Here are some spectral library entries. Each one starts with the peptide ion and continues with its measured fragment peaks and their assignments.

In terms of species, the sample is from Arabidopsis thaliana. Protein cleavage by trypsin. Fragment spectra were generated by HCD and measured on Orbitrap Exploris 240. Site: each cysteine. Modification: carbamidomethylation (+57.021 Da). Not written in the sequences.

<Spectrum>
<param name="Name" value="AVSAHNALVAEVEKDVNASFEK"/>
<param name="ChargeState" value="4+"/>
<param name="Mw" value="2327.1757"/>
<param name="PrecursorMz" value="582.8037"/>
<mzs>110.072 120.081 129.103 130.087 136.076 137.072 143.118 147.113 157.134 159.091 171.113 173.092 175.119 185.129 185.165 186.088 187.145 201.088 201.124 217.137 226.602 229.117 240.135 258.146 276.156 296.135 299.172 300.155 315.205 368.709 370.209 412.219 423.224 437.174 469.281 481.216 510.257 519.269 548.246 565.270 566.254 574.785 594.297 633.323 651.324 667.344 688.838 693.366 695.338 697.845 714.706 715.338 720.031 733.364 764.410 782.898 794.416 804.332 863.474 909.434 931.980 951.482 1037.528 1166.567</mzs>
<intensities>26 42 43 10 29 8 100 26 7 8 32 10 6 8 13 6 18 14 14 10 7 9 9 10 7 7 13 8 18 12 11 16 7 8 10 12 9 9 7 17 14 6 7 14 26 12 8 9 11 12 8 6 11 29 33 12 9 7 7 20 7 9 12 8</intensities>
<annotation>"imm(H)" "imm(F)" "y1-H2O+" "y1-NH3+" "" "" "a2+" "y1+" "int. AL-CO" "" "b2+" "int. AE-CO" "" "int. AL" "" "int. NA" "" "int. AE" "int. EV-CO" "" "" "int. EV" "b3-H2O+" "b3+" "y2+" "int. SAH" "int. NAL" "int. VAE" "" "" "" "" "y3+" "" "" "" "y4+" "y9++" "" "" "" "y10-H2O++" "" "y11++" "b7+" "y18+++" "y12-H2O++" "" "y6+" "y12++" "" "" "y20+++" "y13++" "b8+" "y14++" "y7+" "" "b9+" "y8+" "y17++" "" "y9+" "y10+"</annotation>
</Spectrum>
Probability: 99%

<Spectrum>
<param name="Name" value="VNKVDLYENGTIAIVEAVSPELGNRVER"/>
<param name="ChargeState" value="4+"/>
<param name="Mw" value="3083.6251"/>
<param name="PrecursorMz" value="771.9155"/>
<mzs>120.081 129.102 130.066 136.076 143.118 147.113 157.134 159.092 171.114 175.119 185.129 185.165 201.124 213.162 215.140 226.580 228.099 229.121 243.077 244.167 260.104 300.154 328.189 360.087 361.221 441.281 468.256 468.756 500.146 535.289 578.810 621.372 628.342 663.861 669.392 719.384 728.385 769.427 777.919 834.459 849.427 869.981 872.458 894.464 903.445 904.436 926.524 934.503 935.504 957.502 961.501 969.530 1001.022 1001.523 1003.513 1004.495 1005.535 1056.586 1057.566 1063.069 1102.571 1170.619 1215.620 1216.597</mzs>
<intensities>36 20 8 40 8 10 8 11 10 31 10 10 16 9 8 16 17 9 17 13 26 8 9 9 12 9 8 9 11 12 27 8 34 50 11 9 90 25 100 60 8 71 8 8 9 15 22 23 34 9 8 10 9 13 13 8 16 9 10 9 9 16 10 9</intensities>
<annotation>"" "" "" "imm(Y)" "int. AV-CO" "" "int. IA-CO" "" "int. AV" "y1+" "int. IA" "int. IV-CO" "" "int. IV" "int. TI" "" "" "" "" "" "" "int. VEA" "y5-H2O++" "" "" "b4+" "" "" "" "y9++" "y10++" "" "y11++" "y12++" "b6+" "y13-H2O++" "y13++" "" "y14++" "y15++" "" "y16++" "" "" "" "" "y17++" "" "" "" "b8+" "" "" "" "" "" "y19++" "" "" "" "" "" "b11-H2O+" "b11-NH3+"</annotation>
</Spectrum>
Probability: 99%

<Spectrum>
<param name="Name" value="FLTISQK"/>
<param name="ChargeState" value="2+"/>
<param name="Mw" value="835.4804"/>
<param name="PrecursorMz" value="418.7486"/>
<mzs>110.072 115.087 120.081 129.102 130.087 136.076 141.103 143.081 147.113 153.066 154.051 159.059 169.134 171.077 173.129 175.119 183.113 183.150 185.166 187.145 199.072 201.069 201.123 203.122 215.139 216.098 219.080 221.076 226.575 226.606 229.064 231.116 233.166 234.145 240.135 243.134 247.075 257.161 258.145 261.160 275.174 276.156 296.198 311.107 319.113 331.199 344.185 362.204 389.240 415.258 443.251 446.734 475.285 490.288 571.345 576.337 586.315 589.357 591.355 634.377 635.385 674.376 689.418 720.399</mzs>
<intensities>7 2 48 23 12 11 2 2 29 8 2 4 3 96 17 7 3 2 2 14 2 2 7 6 11 2 100 3 2 2 5 2 23 2 7 4 25 2 20 4 2 22 9 2 2 4 5 10 13 2 3 2 3 38 4 17 2 48 3 4 4 2 5 2</intensities>
<annotation>"" "" "imm(F)" "y1-H2O+" "y1-NH3+" "" "" "" "y1+" "" "" "" "" "" "" "" "" "" "" "" "" "" "" "" "" "" "" "" "" "" "" "" "a2+" "" "" "" "" "y2-H2O+" "y2-NH3+" "b2+" "y2+" "" "" "" "" "" "" "b3+" "" "int. LTIS" "" "" "b4+" "" "" "y5+" "" "" "" "" "" "" "y6+" ""</annotation>
</Spectrum>
Probability: 99%